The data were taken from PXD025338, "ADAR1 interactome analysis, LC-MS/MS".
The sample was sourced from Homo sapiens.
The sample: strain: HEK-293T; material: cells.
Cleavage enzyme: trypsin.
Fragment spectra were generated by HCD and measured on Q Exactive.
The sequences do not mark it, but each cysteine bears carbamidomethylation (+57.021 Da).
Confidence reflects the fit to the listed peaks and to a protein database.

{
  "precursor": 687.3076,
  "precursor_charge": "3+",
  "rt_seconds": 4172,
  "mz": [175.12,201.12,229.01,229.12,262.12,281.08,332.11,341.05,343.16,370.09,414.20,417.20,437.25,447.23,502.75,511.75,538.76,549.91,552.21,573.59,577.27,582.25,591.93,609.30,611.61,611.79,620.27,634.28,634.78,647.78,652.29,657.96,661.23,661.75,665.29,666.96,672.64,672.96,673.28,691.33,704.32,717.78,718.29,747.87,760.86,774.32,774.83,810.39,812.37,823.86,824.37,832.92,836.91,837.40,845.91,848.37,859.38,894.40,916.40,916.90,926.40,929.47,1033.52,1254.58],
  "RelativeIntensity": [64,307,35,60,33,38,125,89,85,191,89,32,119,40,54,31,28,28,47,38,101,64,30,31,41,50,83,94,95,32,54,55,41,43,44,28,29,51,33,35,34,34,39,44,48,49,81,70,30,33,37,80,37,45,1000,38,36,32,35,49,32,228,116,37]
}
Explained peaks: no assignments
First choice: unknown
Measured neutral mass: 2058.901 Da